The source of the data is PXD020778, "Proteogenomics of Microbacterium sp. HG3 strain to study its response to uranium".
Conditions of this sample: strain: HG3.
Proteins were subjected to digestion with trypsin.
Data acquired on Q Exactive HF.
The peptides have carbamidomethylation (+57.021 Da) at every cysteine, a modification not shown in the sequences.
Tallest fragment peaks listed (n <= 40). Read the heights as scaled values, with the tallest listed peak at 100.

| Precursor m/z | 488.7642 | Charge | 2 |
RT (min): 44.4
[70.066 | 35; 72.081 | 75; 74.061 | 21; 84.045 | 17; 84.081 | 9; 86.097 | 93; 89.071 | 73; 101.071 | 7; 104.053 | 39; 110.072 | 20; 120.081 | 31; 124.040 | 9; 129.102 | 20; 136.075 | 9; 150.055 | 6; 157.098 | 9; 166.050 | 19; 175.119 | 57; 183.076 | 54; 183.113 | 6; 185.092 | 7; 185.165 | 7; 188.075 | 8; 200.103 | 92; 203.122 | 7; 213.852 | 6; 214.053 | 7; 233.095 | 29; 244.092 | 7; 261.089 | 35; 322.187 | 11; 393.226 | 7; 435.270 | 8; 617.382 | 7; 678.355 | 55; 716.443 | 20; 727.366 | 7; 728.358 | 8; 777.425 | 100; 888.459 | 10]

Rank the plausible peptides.
- AQVNELFR	very strong

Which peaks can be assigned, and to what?
72.081 imm(V), 84.045 imm(E-H2O), 86.097 imm(L/I), 101.071 imm(Q), 120.081 imm(F), 175.119 y_1, 183.076 b_2-NH3, 200.103 b_2, 244.092 internal NE, 322.187 y_2, 435.270 y_3, 678.355 y_5, 777.425 y_6, 888.459 y_7-NH3

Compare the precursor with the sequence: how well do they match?
A theoretical m/z of 488.7642 puts the error at +0.1 ppm.